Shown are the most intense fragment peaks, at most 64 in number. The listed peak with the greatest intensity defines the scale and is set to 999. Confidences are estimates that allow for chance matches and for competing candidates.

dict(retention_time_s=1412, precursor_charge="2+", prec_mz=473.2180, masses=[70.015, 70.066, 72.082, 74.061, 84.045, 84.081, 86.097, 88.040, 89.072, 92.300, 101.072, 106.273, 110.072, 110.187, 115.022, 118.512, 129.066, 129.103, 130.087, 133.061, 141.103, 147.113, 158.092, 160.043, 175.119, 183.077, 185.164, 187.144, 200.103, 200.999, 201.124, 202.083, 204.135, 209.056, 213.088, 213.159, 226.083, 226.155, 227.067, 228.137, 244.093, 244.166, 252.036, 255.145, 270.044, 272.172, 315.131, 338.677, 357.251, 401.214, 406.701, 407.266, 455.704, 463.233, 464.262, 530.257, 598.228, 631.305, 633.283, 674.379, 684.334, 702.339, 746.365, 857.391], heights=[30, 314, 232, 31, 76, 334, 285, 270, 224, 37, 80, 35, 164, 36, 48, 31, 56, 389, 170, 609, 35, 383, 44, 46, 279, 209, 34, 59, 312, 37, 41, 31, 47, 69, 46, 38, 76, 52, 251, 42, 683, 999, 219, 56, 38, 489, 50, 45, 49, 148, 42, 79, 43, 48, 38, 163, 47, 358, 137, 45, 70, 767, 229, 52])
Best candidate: DQATEEPR (confidence 0.99)
Mods: none | Chemical formula: C37H60N12O17 | Monoisotopic mass: 944.4199 Da | Error: +1.6 ppm | Matched intensity: 41% | Backbone bonds with an ion: 6 of 7 | Organism: Mus musculus
Fragment annotation: 70.066 is imm. P; 74.061 is imm. T; 84.045 is imm. E-H2O; 88.040 is a1; 101.072 is imm. Q; 158.092 is y1-NH3; 175.119 is y1; 226.083 is b2-H2O; 227.067 is b2-NH3; 244.093 is b2; 255.145 is y2-NH3; 272.172 is y2; 315.131 is b3; 401.214 is y3; 406.701 is y7-H2O++; 530.257 is y4; 631.305 is y5; 684.334 is y6-H2O; 702.339 is y6

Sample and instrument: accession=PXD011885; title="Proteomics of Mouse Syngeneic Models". The sample was sourced from Mus musculus. Recorded for this sample: strain: EMT6; tumor type: breast cancer; extract: membrane-enriched fraction. The peptides result from digestion with trypsin. Spectra were recorded on Q Exactive using HCD fragmentation.